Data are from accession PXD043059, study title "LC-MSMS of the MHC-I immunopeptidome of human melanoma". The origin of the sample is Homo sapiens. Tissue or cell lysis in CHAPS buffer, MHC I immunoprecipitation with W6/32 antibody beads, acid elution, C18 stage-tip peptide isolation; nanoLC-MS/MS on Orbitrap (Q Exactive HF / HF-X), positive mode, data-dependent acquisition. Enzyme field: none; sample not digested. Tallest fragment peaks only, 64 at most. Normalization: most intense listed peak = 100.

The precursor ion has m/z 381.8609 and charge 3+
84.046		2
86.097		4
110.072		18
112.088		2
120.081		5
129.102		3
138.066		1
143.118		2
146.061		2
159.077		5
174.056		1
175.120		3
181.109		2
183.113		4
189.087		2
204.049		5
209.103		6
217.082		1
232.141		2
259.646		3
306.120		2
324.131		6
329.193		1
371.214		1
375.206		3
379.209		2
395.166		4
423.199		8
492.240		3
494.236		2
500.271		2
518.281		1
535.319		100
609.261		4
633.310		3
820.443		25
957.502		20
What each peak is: y1 = 175.120 | y2 = 232.141 | y6^2+ = 375.206 | y7 = 820.443 | y8 = 957.502 | b3 = 324.131 | b4 = 395.166 | b5 = 494.236 | b6 = 609.261 | y3-NH3 = 371.214 | y4-NH3 = 518.281 | y4-NH3^2+ = 259.646 | y5-NH3 = 633.310 | b3-H2O = 306.120 | a2 = 159.077 | AH-CO internal = 181.109 | AH internal = 209.103 | AHAV internal = 379.209 | HAVD internal = 423.199 | imm. H = 110.072 | imm. R-NH3 = 112.088 | imm. F = 120.081
Candidates, best first:
* DAHAVDFRGR - 99%
Modifications: none; Molecular formula: C48H74N18O15; Theoretical neutral mass: 1142.5581 Da; Precursor mass error: +2.4 ppm; Intensity explained: 49%; Backbone bonds with an ion: 7 of 9; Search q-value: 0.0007; Order not shown by the fragments: D1-A2, F7-R8